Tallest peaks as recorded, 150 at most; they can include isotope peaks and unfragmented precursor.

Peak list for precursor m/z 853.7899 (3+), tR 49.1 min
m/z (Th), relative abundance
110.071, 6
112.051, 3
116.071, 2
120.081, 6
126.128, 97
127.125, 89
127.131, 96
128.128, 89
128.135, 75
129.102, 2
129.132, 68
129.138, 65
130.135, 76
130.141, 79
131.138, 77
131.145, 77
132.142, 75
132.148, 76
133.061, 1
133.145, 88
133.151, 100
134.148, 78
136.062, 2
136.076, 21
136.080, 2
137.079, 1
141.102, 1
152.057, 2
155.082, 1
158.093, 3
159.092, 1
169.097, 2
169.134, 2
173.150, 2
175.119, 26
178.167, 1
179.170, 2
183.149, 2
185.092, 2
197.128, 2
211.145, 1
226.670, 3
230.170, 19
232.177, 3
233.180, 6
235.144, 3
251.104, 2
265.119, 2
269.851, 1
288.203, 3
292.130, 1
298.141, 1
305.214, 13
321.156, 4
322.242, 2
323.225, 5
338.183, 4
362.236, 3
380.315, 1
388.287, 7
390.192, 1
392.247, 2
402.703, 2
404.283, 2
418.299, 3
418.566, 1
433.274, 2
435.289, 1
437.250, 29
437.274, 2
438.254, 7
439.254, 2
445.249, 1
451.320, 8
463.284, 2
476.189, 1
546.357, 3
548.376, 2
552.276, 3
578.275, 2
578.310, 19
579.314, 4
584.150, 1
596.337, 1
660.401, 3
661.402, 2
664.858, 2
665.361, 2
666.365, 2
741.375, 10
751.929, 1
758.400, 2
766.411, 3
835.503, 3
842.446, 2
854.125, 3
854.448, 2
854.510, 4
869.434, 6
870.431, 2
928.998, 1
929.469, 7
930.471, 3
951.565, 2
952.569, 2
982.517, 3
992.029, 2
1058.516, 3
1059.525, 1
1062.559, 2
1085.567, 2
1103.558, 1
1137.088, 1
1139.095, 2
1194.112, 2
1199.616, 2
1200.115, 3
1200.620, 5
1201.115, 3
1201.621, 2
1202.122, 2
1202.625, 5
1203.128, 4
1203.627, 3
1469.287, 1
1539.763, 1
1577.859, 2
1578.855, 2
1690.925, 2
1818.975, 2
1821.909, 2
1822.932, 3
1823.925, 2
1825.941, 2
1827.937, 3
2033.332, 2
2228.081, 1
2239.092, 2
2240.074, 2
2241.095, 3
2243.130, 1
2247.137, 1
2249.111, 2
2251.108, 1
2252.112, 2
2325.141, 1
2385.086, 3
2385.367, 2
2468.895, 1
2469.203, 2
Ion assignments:
- 126.128: tag reporter
- 127.125: tag reporter
- 127.131: tag reporter
- 128.128: tag reporter
- 128.135: tag reporter
- 129.132: tag reporter
- 129.138: tag reporter
- 130.135: tag reporter
- 130.141: tag reporter
- 131.138: tag reporter
- 131.145: tag reporter
- 132.142: tag reporter
- 132.148: tag reporter
- 133.145: tag reporter
- 133.151: tag reporter
- 134.148: tag reporter
- 136.076: imm. Y
- 137.079: imm. Y+i
- 158.093: y1-17
- 175.119: y1
- 265.119: int(YT)
- 292.130: int(YQ)
- 305.214: intact tag
- 321.156: y2-17
- 338.183: y2
- 362.236: b1
- 435.289: a2
- 437.250: y3
- 438.254: y3+i
- 439.254: y3+2i
- 463.284: b2
- 552.276: y4
- 578.310: b3
- 579.314: b3+i
- 665.361: y5
- 666.365: y5+i
- 741.375: b4
- 766.411: y6
- 869.434: b5
- 870.431: b5+i
- 929.469: y7
- 930.471: y7+i
- 982.517: b6
- 1058.516: y8
- 1059.525: y8+i
- 1577.859: y10
- 1578.855: y10+i
- 1690.925: y11
- 1818.975: y12
Best candidate: (tmtpro)-GTDYQLSK(tmtpro)EYTLDVYR
Certainty: firm, 99%
Modified residues: a TMTpro tag on the N-terminus and a TMTpro tag on K8
Molecular formula: C103[13C]14H181N23[15N]4O36
Theoretical neutral mass: 2558.3514 Da
Mass error: -1.4 ppm
Intensity explained: 86%
Backbone bonds with an ion: 14 of 15
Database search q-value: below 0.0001
Taxon: Homo sapiens
Neutral mass: 2558.348 Da
Residues whose order the peaks leave open: S7-K8

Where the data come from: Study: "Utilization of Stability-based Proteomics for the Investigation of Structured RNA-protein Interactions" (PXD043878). The sample derives from Homo sapiens. Proteolytic enzyme: trypsin. Data were collected with HCD fragmentation on Orbitrap Exploris 480.